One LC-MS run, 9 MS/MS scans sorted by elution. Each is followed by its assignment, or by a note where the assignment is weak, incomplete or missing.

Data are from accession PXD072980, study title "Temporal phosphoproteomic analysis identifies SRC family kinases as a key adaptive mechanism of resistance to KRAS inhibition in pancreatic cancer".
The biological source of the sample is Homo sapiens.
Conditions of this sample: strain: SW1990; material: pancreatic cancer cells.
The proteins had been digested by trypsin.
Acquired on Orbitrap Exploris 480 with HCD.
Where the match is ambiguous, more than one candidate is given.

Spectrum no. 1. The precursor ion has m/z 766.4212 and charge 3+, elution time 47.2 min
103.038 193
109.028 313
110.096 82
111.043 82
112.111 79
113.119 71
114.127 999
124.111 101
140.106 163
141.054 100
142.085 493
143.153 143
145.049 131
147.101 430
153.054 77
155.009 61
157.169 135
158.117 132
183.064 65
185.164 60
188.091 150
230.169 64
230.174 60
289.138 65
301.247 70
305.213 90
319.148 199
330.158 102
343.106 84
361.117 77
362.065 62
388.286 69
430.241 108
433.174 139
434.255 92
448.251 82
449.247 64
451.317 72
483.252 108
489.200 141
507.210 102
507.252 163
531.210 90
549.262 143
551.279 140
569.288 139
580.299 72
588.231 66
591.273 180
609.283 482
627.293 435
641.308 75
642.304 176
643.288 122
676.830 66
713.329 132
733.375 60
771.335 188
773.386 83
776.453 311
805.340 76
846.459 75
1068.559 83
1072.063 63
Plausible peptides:
* (+304.21)-EQGNIY(+79.97)K(+304.21)PNNK(+304.21) (confidence 90%)
Interpreted peaks: 305.213 intact tag | 434.255 b_1 | 451.317 y_1 | 733.375 b_4 | 776.453 y_4 | 846.459 b_5

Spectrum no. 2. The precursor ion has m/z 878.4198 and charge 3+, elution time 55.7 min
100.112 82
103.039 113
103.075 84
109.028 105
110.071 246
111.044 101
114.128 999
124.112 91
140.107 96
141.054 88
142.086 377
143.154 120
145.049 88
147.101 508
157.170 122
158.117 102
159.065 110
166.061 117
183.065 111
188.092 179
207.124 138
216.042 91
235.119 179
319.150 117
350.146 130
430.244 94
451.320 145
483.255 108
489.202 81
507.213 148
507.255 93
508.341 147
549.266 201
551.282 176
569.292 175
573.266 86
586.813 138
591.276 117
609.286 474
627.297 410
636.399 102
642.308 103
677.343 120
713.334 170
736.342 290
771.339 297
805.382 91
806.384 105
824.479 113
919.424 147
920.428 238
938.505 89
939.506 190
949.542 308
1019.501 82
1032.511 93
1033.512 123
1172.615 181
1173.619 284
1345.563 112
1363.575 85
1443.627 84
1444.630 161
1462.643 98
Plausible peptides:
* (+304.21)-NDSDPTY(+79.97)GQQGHPNTWK(+304.21) (confidence 55%)
Interpreted peaks: 110.071 imm(H) | 216.042 imm(Y(ph)) | 451.320 y_1 | 736.342 b_4 | 949.542 y_5

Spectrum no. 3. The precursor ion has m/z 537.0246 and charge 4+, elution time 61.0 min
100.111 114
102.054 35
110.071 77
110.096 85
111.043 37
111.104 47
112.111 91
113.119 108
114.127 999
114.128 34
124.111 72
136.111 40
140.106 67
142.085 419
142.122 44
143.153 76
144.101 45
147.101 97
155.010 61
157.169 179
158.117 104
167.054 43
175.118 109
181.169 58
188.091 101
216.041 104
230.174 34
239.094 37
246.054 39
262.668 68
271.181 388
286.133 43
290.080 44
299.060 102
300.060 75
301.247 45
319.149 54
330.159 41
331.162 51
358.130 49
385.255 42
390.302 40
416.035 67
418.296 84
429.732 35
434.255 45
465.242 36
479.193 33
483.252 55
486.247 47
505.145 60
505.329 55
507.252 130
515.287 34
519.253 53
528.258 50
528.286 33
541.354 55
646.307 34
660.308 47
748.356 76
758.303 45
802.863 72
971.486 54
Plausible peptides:
* (+304.21)-ISY(+79.97)VQDENRDPIRR (confidence 90%)
Interpreted peaks: 102.054 imm(E) | 175.118 y_1 | 216.041 imm(Y(ph)) | 262.668 y_4-17^2 | 271.181 y_4^2 | 390.302 a_1 | 418.296 b_1 | 505.329 b_2 | 528.286 y_8^2 | 541.354 y_4 | 748.356 b_3 | 802.863 b_10^2

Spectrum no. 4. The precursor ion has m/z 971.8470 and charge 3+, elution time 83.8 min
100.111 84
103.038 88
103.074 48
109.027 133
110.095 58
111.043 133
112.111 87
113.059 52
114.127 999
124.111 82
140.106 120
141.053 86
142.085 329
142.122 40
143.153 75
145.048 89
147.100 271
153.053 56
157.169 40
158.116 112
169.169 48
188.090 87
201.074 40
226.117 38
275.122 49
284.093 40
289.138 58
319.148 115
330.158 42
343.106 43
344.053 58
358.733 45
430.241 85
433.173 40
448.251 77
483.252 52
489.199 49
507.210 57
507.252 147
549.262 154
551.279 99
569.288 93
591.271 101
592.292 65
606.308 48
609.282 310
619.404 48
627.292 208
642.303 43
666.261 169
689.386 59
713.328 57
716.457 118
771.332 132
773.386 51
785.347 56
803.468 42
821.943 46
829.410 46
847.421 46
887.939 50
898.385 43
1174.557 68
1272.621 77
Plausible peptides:
* (+304.21)-AQQGLY(+79.97)QVPGPSPQFQSPPAK(+304.21) (confidence 60%)
Interpreted peaks: 358.733 y_4^2 | 619.404 y_3 | 689.386 b_4 | 716.457 y_4 | 1272.621 b_8

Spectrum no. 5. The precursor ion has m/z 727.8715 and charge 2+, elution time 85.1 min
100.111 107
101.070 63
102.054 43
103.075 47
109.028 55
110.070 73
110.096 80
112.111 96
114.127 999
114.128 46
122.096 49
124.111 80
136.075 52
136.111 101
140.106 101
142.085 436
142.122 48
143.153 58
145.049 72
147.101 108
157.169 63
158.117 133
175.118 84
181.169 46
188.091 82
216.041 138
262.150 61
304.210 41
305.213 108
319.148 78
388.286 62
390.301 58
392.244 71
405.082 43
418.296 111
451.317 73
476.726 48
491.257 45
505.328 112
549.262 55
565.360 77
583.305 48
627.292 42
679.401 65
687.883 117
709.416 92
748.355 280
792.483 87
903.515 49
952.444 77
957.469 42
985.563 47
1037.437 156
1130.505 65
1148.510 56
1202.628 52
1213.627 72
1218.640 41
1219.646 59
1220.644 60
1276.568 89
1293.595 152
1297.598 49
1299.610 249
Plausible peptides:
* (+304.21)-IYQY(+79.97)IQSR (confidence 85%)
* (+304.21)-IY(+79.97)QYIQSR (confidence 5%)
The doubt is over which residue is modified.
Interpreted peaks for the first candidate: 101.070 imm(Q) | 136.075 imm(Y) | 175.118 y_1 | 216.041 imm(Y(ph)) | 262.150 y_2 | 305.213 intact tag | 390.301 a_1 | 418.296 b_1 | 709.416 b_3 | 952.444 b_4 | 1037.437 y_7

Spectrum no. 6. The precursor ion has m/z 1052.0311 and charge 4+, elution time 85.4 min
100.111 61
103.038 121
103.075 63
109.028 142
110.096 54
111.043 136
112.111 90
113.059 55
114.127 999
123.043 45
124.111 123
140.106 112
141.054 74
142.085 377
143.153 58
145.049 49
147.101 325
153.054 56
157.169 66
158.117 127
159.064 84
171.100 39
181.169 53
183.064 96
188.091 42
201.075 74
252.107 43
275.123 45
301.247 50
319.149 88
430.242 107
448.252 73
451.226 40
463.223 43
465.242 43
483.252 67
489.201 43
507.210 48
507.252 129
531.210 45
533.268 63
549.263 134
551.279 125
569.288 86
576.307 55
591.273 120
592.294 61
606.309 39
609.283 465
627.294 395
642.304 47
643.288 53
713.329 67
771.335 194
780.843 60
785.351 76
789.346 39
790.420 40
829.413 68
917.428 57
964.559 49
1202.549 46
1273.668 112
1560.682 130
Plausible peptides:
* (+304.21)-K(+304.21)K(+304.21)PSTDEQTSSAEEDVPTC(+57.02)GY(+79.97)LNVLSNSR (confidence 60%)
Interpreted peaks: 463.223 y_4 | 576.307 y_5 | 780.843 y_13^2 | 964.559 b_9^2 | 1202.549 y_10 | 1273.668 b_15^2 | 1560.682 y_13

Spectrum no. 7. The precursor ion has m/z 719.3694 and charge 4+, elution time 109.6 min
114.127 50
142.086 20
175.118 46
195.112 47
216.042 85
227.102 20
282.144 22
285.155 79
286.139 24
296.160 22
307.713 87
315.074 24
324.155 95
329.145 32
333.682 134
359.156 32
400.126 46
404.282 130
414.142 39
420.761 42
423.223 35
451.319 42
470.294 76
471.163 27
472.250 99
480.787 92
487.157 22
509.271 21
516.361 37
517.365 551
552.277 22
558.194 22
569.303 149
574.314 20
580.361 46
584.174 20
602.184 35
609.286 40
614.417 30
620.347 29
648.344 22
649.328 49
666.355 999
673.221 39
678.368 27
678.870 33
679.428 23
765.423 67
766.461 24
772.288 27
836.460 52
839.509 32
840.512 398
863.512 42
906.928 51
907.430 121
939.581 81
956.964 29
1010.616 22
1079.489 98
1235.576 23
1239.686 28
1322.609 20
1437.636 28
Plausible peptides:
* (+304.21)-VLPPEVADGGVVDSGVY(+79.97)AVPPPAER (confidence 99%)
Interpreted peaks: 175.118 y_1 | 195.112 internal PP | 216.042 imm(Y(ph)) | 227.102 internal PE | 285.155 y_5^2 | 286.139 internal VAD | 315.074 internal Y(+79.97)A | 324.155 internal PPE | 329.145 internal DGGV | 333.682 y_6^2 | 359.156 internal VDSG | 400.126 internal GVY(+79.97) | 404.282 b_1 | 414.142 internal VY(+79.97)A | 423.223 internal PPEV | 471.163 internal GVY(+79.97)A | 472.250 y_4 | 487.157 internal SGVY(+79.97) | 517.365 b_2 | 552.277 y_5-17 | 569.303 y_5 | 609.286 y_11-18^2 | 614.417 b_3 | 648.344 y_6-18 | 649.328 y_6-17 | 666.355 y_6 | 765.423 y_7 | 836.460 y_8 | 840.512 b_5 | 939.581 b_6 | 1010.616 b_7 | 1079.489 y_9 | 1235.576 y_11 | 1239.686 b_10 | 1322.609 y_12 | 1437.636 y_13

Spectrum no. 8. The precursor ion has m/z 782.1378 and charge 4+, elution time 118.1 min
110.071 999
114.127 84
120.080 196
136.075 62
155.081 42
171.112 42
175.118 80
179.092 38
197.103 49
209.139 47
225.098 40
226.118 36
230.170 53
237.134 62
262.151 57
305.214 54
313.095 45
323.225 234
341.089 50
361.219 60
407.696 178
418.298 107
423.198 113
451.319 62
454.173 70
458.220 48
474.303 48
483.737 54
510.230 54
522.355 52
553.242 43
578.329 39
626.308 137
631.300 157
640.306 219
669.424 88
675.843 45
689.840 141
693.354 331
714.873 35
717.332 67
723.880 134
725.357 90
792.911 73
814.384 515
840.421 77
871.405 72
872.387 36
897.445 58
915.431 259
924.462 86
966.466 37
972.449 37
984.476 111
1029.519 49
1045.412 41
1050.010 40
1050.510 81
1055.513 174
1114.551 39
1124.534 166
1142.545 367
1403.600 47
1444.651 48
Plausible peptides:
* (+304.21)-IM(+15.99)SLVDPNHSGLVT(+79.97)FQAFIDFMSR (confidence 50%)
* (+304.21)-IM(+15.99)S(+79.97)LVDPNHSGLVTFQAFIDFMSR (confidence 25%)
* (+304.21)-IM(+15.99)SLVDPNHS(+79.97)GLVTFQAFIDFMSR (confidence 15%)
The doubt is over which residue is modified.
Interpreted peaks for the first candidate: 110.071 imm(H) | 120.080 imm(F) | 175.118 y_1 | 197.103 y_3^2 | 262.151 y_2 | 305.214 intact tag | 418.298 b_1 | 458.220 y_7^2 | 631.300 y_10^2 | 792.911 b_12^2 | 897.445 y_7-18 | 915.431 y_7 | 924.462 b_14-17^2 | 1114.551 y_9

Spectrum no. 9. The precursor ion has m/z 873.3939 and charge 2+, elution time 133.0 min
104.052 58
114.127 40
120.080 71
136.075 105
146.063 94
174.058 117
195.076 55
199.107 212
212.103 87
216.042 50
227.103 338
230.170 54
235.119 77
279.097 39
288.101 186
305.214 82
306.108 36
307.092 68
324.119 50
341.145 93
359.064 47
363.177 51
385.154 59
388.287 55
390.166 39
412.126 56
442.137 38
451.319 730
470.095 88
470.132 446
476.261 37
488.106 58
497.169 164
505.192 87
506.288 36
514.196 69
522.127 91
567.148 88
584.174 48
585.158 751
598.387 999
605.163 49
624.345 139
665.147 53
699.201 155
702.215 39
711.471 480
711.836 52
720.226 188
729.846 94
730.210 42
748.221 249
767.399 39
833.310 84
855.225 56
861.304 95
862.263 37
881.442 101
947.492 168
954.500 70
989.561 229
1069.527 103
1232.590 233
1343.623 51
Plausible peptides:
* (+42.01)-MNPEYDY(+79.97)LFK(+304.21) (confidence 85%)
* (+42.01)-MNPEY(+79.97)DYLFK(+304.21) (confidence 15%)
The doubt is over which residue is modified.
Interpreted peaks for the first candidate: 104.052 imm(M) | 120.080 imm(F) | 136.075 imm(Y) | 146.063 a_1 | 174.058 b_1 | 199.107 internal PE-28 | 212.103 internal NP | 216.042 imm(Y(ph)) | 227.103 internal PE | 279.097 internal YD | 288.101 b_2 | 305.214 intact tag | 341.145 internal NPE | 359.064 internal DY(+79.97) | 385.154 b_3 | 390.166 internal PEY | 451.319 y_1 | 497.169 b_4-17 | 505.192 internal PEYD | 514.196 b_4 | 522.127 internal YDY(+79.97) | 598.387 y_2 | 711.471 y_3 | 729.846 y_8^2 | 748.221 internal PEYDY(+79.97) | 861.304 internal PEYDY(+79.97)L | 954.500 y_4 | 1069.527 y_5 | 1232.590 y_6 | 1343.623 y_7-18